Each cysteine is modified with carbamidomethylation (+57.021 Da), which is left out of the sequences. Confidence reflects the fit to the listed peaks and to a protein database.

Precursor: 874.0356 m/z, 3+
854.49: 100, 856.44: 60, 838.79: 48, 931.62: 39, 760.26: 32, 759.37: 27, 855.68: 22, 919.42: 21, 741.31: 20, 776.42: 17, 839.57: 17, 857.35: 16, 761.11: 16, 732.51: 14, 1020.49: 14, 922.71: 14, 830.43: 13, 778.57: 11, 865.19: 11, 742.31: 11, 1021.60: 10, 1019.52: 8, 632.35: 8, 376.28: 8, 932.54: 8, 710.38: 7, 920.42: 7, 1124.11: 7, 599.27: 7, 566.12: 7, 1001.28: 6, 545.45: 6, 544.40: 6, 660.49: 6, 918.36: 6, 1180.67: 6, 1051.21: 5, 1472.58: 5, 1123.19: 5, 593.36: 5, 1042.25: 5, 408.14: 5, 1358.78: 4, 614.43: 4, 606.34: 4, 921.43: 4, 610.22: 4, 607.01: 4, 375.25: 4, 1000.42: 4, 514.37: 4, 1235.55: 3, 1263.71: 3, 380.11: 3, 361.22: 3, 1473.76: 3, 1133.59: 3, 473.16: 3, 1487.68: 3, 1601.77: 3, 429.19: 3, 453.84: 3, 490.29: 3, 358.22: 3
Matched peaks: 358.22 y(4)-NH3 | 375.25 y(4) | 408.14 b(3) | 473.16 y(5)-NH3 | 490.29 y(5) | 632.35 y(12)^2+ | 732.51 y(7) | 741.31 b(6)-H2O | 742.31 b(6)-H2O isotope | 759.37 b(6) | 830.43 y(8)-NH3 | 856.44 b(7) | 857.35 b(7) isotope | 922.71 y(18)-H2O^2+ | 931.62 y(18)^2+ | 1019.52 y(10) | 1180.67 b(21)^2+ | 1263.71 y(12) | 1472.58 b(13) | 1473.76 b(13) isotope | 1601.77 b(14)
Peptide candidates:
- YDEITHPPSTTDDEN[+0.9840]GDKNDNGGK (confidence 65%)
- YDEITHPPSTTDDENGDKNDN[+0.9840]GGK (confidence 10%)
- YDEITHPPSTTDDENGDKN[+0.9840]DNGGK (confidence 5%)
Protein match: SWI/SNF complex subunit SWI3 (SWI3, P32591)
Protein positions: 464-487
Neutral mass: 2619.085 Da

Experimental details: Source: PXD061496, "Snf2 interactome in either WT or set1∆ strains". The biological source of the sample is Saccharomyces cerevisiae. Experimental condition: material: Snf2-GFP affinity purification; extract: GFP nanobody pull-down, in-gel trypsin digest. Cleavage enzyme: trypsin. The measurements were made on Orbitrap Fusion. Fragments were measured at unit resolution, so match them within 0.5 m/z.